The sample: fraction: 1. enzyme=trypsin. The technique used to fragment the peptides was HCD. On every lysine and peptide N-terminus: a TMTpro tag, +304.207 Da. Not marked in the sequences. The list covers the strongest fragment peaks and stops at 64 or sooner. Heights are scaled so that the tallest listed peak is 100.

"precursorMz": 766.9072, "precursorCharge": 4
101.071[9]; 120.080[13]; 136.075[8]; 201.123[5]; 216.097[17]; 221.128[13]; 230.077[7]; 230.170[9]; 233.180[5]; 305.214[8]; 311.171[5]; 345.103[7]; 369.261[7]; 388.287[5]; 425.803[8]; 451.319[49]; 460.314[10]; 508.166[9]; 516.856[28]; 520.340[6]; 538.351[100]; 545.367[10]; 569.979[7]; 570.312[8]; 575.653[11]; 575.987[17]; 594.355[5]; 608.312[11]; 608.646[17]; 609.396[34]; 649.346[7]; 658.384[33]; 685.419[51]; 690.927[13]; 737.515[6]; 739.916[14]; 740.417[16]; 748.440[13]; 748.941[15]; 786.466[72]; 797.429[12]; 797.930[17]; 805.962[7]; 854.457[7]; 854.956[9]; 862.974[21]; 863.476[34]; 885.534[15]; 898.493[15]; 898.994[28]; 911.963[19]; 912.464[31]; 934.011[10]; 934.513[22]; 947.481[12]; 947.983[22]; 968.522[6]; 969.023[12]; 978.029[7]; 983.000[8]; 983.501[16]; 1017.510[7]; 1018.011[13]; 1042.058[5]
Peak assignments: 451.319 -> y1, 538.351 -> y2, 685.419 -> y3, 786.466 -> y4, 885.534 -> y5, 737.515 -> b1, 369.261 -> b1^2, 425.803 -> b2^2, 594.355 -> b5^2, 658.384 -> b6^2, 739.916 -> b7^2, 797.429 -> b8^2, 854.457 -> b9^2, 911.963 -> b10^2, 947.481 -> b11^2, 983.000 -> b12^2, 520.340 -> y2-H2O, 460.314 -> b3-H3PO4^2, 516.856 -> b4-H3PO4^2, 545.367 -> b5-H3PO4^2, 609.396 -> b6-H3PO4^2, 690.927 -> b7-H3PO4^2, 748.440 -> b8-H3PO4^2, 862.974 -> b10-H3PO4^2, 898.493 -> b11-H3PO4^2, 934.011 -> b12-H3PO4^2, 1017.510 -> b13-H2O^2, 1018.011 -> b13-NH3^2, 201.123 -> int(VT), 216.097 -> int(SQ), 230.077 -> int(DN), 345.103 -> int(DND), 508.166 -> int(YDND), 101.071 -> imm. Q, 120.080 -> imm. F, 136.075 -> imm. Y, 305.214 -> tag ion, 740.417 -> b7^2+i, 748.941 -> b8-H3PO4^2+i, 797.930 -> b8^2+i, 854.956 -> b9^2+i, 863.476 -> b10-H3PO4^2+i, 898.994 -> b11-H3PO4^2+i, 912.464 -> b10^2+i, 947.983 -> b11^2+i, 983.501 -> b12^2+i
Hits: {"KLS(+79.97)IGQYDNDAASQVTFSK": 0.99}
Modifications: phosphorylation on S3; Elemental formula: C114[13C]21H218N27[15N]6O44P; Bond coverage: 15 of 18; Precursor neutral mass: 3063.600 Da; Order not fixed by the main ion series: S3-G5, S13-Q14